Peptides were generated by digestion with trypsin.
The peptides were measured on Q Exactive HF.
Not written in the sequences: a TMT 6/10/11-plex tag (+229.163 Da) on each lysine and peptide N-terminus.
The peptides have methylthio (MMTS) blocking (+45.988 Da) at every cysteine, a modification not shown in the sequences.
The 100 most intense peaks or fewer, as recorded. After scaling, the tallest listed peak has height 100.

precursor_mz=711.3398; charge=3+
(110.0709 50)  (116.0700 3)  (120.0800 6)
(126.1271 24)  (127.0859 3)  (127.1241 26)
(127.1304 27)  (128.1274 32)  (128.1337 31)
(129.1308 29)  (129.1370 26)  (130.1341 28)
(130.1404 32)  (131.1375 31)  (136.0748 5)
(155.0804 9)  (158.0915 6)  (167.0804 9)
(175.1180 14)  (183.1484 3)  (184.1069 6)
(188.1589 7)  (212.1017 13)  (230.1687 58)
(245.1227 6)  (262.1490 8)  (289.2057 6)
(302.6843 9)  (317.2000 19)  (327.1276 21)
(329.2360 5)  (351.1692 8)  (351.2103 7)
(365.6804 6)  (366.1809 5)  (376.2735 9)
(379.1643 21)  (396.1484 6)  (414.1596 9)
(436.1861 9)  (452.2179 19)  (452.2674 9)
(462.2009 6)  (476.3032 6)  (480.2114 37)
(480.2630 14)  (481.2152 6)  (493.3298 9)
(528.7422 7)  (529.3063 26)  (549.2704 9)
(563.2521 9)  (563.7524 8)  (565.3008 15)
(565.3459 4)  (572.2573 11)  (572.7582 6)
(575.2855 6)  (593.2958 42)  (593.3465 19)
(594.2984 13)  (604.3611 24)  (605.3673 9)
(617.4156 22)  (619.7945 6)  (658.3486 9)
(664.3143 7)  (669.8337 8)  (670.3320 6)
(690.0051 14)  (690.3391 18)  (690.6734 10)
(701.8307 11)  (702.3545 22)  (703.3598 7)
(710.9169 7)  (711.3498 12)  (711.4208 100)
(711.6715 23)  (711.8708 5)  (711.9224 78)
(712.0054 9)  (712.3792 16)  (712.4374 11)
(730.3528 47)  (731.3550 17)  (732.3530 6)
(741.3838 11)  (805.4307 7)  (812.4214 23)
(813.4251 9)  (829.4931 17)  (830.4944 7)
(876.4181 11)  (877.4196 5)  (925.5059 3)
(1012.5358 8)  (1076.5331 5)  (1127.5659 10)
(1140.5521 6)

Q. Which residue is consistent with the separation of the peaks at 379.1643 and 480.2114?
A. The observed gap, 101.0471, agrees with the residue mass of threonine (T), 101.0477.

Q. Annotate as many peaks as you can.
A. 110.0709 -> immonium H, 126.1271 -> reporter ion, 127.0859 -> int GP-CO, 127.1241 -> reporter ion, 127.1304 -> reporter ion, 128.1274 -> reporter ion, 128.1337 -> reporter ion, 129.1308 -> reporter ion, 129.1370 -> reporter ion, 130.1341 -> reporter ion, 130.1404 -> reporter ion, 131.1375 -> reporter ion, 155.0804 -> int GP, 158.0915 -> y1-NH3+, 175.1180 -> y1+, 184.1069 -> int PN-CO, 212.1017 -> int PN, 230.1687 -> tag ion, 245.1227 -> y2-NH3+, 262.1490 -> y2+, 327.1276 -> int PND, 351.1692 -> a1+, 365.6804 -> b4++, 366.1809 -> b4++ 13C, 379.1643 -> b1+, 414.1596 -> int PNDS, 452.2179 -> a2+, 462.2009 -> b2-H2O+, 480.2114 -> b2+, 481.2152 -> b2+ 13C, 528.7422 -> b7++, 529.3063 -> y5+, 563.2521 -> b8-H2O++, 563.7524 -> b8-H2O++ 13C, 565.3008 -> a3+, 572.2573 -> b8++, 572.7582 -> b8++ 13C, 575.2855 -> b3-H2O+, 593.2958 -> b3+, 594.2984 -> b3+ 13C, 619.7945 -> b9-H2O++, 658.3486 -> y6+, 664.3143 -> b10++, 669.8337 -> y13-CH4SO++, 670.3320 -> y13-CH4SO++ 13C, 690.0051 -> parent-CH4SO+++, 690.3391 -> parent-CH4SO+++ 13C, 690.6734 -> parent-CH4SO+++ 13C2, 701.8307 -> y13++, 702.3545 -> a4+, 703.3598 -> a4+ 13C, 730.3528 -> b4+, 731.3550 -> b4+ 13C, 732.3530 -> b4+ 13C2, 741.3838 -> y7-CH4SO+, 812.4214 -> y8-CH4SO+, 813.4251 -> y8-CH4SO+ 13C, 876.4181 -> y8+, 877.4196 -> y8+ 13C, 925.5059 -> y9-CH4SO+, 1012.5358 -> y10-CH4SO+, 1076.5331 -> y10+, 1127.5659 -> y11-CH4SO+

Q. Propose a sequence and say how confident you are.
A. {"CTLHPNDSLAM[+15.9949]EGPLSR": "near certain"}

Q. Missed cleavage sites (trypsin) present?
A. None were missed.